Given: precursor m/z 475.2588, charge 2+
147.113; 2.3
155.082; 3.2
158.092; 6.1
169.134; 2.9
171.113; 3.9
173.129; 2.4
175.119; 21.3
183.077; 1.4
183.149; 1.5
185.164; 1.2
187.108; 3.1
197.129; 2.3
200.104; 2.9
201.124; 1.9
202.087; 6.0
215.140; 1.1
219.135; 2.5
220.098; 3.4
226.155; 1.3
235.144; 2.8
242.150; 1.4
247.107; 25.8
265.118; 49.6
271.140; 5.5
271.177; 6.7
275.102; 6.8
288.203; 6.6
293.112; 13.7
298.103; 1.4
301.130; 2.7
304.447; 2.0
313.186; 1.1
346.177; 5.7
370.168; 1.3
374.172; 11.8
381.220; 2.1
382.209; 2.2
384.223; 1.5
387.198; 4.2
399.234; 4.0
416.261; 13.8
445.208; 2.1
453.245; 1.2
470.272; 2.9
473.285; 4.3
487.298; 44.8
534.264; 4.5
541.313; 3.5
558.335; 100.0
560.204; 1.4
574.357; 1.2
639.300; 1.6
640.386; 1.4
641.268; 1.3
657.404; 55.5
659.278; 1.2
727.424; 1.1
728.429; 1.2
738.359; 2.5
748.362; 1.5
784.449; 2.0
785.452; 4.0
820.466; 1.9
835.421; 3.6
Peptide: EYVAAQLR
P(correct): 99%
Chemical formula: C42H68N12O13
Monoisotopic mass: 948.5029 Da
Explained intensity: 75%
Bond coverage: 7 of 7
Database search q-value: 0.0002
Protein match: Scaffold attachment factor B2 (SAFB2, Q14151)
Residues: 164-171
Protein's organism: Homo sapiens
Peak labels: 158.092 [y1-NH3], 171.113 [int. VA], 175.119 [y1], 200.104 [int. AQ], 242.150 [int. QL], 265.118 [a2], 271.140 [int. AAQ], 271.177 [y2-NH3], 275.102 [b2-H2O], 288.203 [y2], 293.112 [b2], 313.186 [int. AQL], 374.172 [b3-H2O], 384.223 [int. AAQL], 399.234 [y3-NH3], 416.261 [y3], 445.208 [b4-H2O], 470.272 [y4-NH3], 487.298 [y4], 541.313 [y5-NH3], 558.335 [y5], 657.404 [y6], 820.466 [y7]

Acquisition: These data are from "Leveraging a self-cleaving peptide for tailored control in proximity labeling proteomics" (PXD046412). The sample comes from Homo sapiens. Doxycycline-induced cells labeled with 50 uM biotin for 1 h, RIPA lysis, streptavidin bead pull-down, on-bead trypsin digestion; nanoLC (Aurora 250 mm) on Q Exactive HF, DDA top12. The digest was prepared with trypsin. Source instrument: Q Exactive HF. Multiply charged fragments may be listed at their singly charged m/z, since the data were charge-deconvoluted.